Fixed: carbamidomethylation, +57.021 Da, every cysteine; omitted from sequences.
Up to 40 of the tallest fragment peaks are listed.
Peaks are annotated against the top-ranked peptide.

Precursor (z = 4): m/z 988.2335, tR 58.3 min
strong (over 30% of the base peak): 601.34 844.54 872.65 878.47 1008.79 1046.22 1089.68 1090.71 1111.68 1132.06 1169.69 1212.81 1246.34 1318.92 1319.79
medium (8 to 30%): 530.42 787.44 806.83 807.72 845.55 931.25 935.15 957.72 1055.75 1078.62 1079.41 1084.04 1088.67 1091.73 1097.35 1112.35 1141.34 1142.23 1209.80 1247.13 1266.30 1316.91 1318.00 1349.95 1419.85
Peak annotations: y5 530.42, y6 +A 601.34, y8 +SV 787.44, y9 +G 844.54, y10 +L 957.72, y13 +PYT 1318.92, y14 +T 1419.85, y20^2 1055.75, y29^3 1046.22, y32^3 +IEQ 1169.69, y34^3 +TE 1246.34, b21^2 1209.80, b21^3 806.83, b22^2 +I 1266.30, b19-18^2 or y30^3 1088.67, y21-18^2 or b19^2 1097.35, b20^2 or b31^3 1141.34, b23^2 or y25-18^2 1316.91, y9 isotope 845.55, y13 isotope 1319.79
Rank 1: TLTEIEQLPFQSTHNTSDESHITPYTLGSVAAGVQR + a sodium ion in place of a proton (+21.982 Da) (site open) - possible
Precursor neutral mass: 3948.905 Da

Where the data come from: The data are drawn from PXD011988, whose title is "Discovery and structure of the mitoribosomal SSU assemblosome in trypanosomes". Biological source: Trypanosoma brucei brucei TREU927. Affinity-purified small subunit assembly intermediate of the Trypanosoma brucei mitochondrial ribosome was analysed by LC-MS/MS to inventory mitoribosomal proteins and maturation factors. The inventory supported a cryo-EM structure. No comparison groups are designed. Sample details: strain: TREU927; material: affinity-purified mitoribosomal small subunit assembly intermediate. Cleaved with trypsin. These spectra were measured on LTQ Orbitrap Elite. Fragments were measured at unit resolution, so match them within 0.5 m/z.